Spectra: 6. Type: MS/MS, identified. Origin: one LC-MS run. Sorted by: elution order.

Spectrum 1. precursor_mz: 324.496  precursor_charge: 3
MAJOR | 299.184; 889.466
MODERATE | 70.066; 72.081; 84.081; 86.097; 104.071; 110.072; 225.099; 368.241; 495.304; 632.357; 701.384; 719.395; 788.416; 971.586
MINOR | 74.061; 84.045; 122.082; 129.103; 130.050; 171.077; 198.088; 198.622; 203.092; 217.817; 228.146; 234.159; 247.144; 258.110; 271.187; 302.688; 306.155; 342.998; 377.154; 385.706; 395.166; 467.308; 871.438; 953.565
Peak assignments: 70.066 (immonium P) | 72.081 (immonium V) | 110.072 (immonium H) | 198.622 (b4²⁺) | 228.146 (b2) | 271.187 (a3) | 299.184 (b3) | 467.308 (a5) | 495.304 (b5) | 632.357 (b6) | 701.384 (b7-H2O) | 719.395 (b7) | 788.416 (b8-H2O)
First choice: ARAPVHSSM[Oxidation]
Chance of being right: 0.99
Chemical formula: C39H66N14O13S; Calculated monoisotopic mass: 970.4654 Da; Protein's organism: Homo sapiens

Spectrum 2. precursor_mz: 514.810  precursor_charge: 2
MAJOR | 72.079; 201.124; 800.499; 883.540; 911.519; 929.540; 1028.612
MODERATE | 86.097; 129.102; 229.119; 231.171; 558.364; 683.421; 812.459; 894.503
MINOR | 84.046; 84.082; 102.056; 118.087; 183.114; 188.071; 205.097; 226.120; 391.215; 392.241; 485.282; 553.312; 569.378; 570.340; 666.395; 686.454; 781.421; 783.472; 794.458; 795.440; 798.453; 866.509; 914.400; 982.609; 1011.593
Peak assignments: 72.079 (immonium V) | 84.046 (immonium E-H2O) | 84.082 (immonium K-NH3) | 86.097 (immonium L/I) | 102.056 (immonium E) | 118.087 (y1) | 201.124 (a2) | 229.119 (b2) | 231.171 (y2) | 391.215 (b7-NH3²⁺) | 392.241 (y7-NH3²⁺) | 558.364 (y5) | 686.454 (y6) | 781.421 (b7-NH3) | 783.472 (y7-NH3) | 798.453 (b7) | 800.499 (y7) | 883.540 (a8) | 894.503 (b8-NH3) | 911.519 (b8) | 929.540 (y8) | 1028.612 (p)
First choice: VENKKAQLV
Chance of being right: 0.99
Chemical formula: C45H81N13O14; Calculated monoisotopic mass: 1027.6026 Da; Protein's organism: Homo sapiens

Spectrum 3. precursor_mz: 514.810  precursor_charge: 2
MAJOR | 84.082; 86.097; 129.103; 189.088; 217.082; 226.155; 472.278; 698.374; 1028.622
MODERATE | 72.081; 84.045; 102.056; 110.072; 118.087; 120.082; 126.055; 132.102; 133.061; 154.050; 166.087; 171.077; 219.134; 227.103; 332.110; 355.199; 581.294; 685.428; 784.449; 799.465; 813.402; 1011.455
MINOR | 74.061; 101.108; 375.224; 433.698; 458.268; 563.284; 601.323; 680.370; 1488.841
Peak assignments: 74.061 (immonium T) | 84.045 (immonium Q-NH3) | 84.082 (immonium K-NH3) | 86.097 (immonium L/I) | 101.108 (a1) | 132.102 (y1) | 219.134 (y2) | 685.428 (y6) | 799.465 (y7)
First choice: KTNPKIQSI
Chance of being right: 0.90
Chemical formula: C45H81N13O14; Calculated monoisotopic mass: 1027.6026 Da; Protein's organism: Homo sapiens

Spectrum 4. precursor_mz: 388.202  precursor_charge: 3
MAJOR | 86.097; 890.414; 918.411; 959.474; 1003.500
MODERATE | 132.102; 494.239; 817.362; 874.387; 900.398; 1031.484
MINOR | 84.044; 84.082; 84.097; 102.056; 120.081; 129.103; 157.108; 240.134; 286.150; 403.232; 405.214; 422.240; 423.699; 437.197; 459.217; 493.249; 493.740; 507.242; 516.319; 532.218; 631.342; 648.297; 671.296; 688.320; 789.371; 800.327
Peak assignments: 84.044 (immonium E-H2O) | 86.097 (immonium L/I) | 102.056 (immonium E) | 132.102 (y1) | 286.150 (b2) | 507.242 (b8-H2O²⁺) | 532.218 (b4) | 671.296 (b5-NH3) | 688.320 (b5) | 789.371 (a6) | 817.362 (b6) | 890.414 (a7) | 900.398 (b7-H2O) | 918.411 (b7) | 1003.500 (a8) | 1031.484 (b8)
First choice: REMDRETLI
Chance of being right: 0.99
Chemical formula: C47H83N15O17S; Calculated monoisotopic mass: 1161.5812 Da; Protein's organism: Homo sapiens

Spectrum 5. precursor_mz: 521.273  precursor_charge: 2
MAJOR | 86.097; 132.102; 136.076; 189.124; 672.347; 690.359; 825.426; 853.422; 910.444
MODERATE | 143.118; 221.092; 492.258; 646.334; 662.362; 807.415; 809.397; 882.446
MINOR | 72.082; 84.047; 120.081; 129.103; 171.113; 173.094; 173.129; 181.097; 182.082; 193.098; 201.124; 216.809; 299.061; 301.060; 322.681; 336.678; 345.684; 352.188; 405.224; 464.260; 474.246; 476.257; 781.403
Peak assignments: 86.097 (immonium L/I) | 120.081 (immonium F) | 132.102 (y1) | 136.076 (immonium Y) | 171.113 (y2-H2O) | 189.124 (y2) | 193.098 (internal-YG-CO) | 221.092 (internal-YG) | 336.678 (b6-H2O²⁺) | 345.684 (b6²⁺) | 352.188 (y3) | 405.224 (b3) | 464.260 (a4) | 474.246 (b4-H2O) | 492.258 (b4) | 662.362 (a6) | 672.347 (b6-H2O) | 690.359 (b6) | 825.426 (a7) | 853.422 (b7) | 882.446 (a8) | 910.444 (b8)
First choice: RTFSPTYGL
Chance of being right: 0.99
Chemical formula: C48H72N12O14; Calculated monoisotopic mass: 1040.5291 Da; Protein's organism: Homo sapiens

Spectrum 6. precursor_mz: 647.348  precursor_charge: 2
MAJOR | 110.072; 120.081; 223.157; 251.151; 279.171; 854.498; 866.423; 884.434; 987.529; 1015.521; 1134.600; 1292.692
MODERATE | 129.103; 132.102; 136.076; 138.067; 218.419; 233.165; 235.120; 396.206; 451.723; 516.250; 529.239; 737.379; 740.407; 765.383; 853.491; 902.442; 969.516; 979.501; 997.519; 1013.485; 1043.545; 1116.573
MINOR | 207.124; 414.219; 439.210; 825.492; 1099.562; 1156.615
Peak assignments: 110.072 (immonium H) | 120.081 (immonium F) | 132.102 (y1) | 136.076 (immonium Y) | 223.157 (a2) | 251.151 (b2) | 279.171 (y2) | 396.206 (b3-H2O) | 414.219 (b3) | 451.723 (b8²⁺) | 529.239 (b4) | 884.434 (b8-H2O) | 902.442 (b8) | 987.529 (a9) | 997.519 (b9-H2O) | 1015.521 (b9) | 1043.545 (y9)
First choice: HLYDKGSTIFL
Chance of being right: 0.99
Chemical formula: C61H92N14O17; Calculated monoisotopic mass: 1292.6765 Da; Protein's organism: Homo sapiens

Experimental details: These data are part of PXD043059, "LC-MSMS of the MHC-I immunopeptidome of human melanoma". The sample was taken from Homo sapiens. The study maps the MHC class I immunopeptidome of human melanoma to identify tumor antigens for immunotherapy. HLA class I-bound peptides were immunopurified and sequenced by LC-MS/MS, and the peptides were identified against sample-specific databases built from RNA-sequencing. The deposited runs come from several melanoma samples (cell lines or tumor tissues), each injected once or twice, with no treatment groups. Sample conditions: extract: MHC class I immunoprecipitated peptides. Digestion protocol: none (no protease). Acquisition was done on orbitrap.